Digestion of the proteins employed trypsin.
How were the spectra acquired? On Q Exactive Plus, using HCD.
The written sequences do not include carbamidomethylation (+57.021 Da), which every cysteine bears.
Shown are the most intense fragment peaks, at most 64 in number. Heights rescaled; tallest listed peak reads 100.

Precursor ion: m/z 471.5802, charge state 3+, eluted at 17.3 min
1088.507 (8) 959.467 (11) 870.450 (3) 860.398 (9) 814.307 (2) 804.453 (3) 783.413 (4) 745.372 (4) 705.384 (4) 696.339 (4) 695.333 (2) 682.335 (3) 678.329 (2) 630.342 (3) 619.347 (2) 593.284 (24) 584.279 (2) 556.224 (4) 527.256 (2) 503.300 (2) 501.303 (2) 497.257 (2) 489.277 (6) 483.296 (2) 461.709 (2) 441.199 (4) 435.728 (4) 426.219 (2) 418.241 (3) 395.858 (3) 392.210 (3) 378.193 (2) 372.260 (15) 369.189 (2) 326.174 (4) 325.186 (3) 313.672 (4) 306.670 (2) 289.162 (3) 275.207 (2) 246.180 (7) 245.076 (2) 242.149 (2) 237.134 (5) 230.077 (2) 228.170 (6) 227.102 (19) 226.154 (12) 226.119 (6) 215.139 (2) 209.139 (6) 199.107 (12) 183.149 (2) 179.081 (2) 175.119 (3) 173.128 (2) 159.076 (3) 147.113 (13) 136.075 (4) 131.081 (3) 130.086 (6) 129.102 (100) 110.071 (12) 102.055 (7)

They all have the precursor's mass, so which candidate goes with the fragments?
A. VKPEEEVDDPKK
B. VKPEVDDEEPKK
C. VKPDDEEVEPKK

Choose B, VKPEVDDEEPKK. Matched b and y ions by option: 7 for A, 11 for B and 7 for C.

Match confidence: 0.99
Matched peaks: 102.055 Imm-E, 129.102 y1-H2O, 130.086 y1-NH3, 147.113 y1, 228.170 b2, 242.149 y4-H2O++, 275.207 y2, 306.670 y5-H2O++, 326.174 b6-NH3++, 372.260 y3, 395.858 y10+++, 441.199 int PEVD, 483.296 y4-H2O, 501.303 y4, 556.224 int PEVDD, 584.279 y10-H2O++, 593.284 y10++, 630.342 y5, 745.372 y6, 860.398 y7, 959.467 y8, 1088.507 y9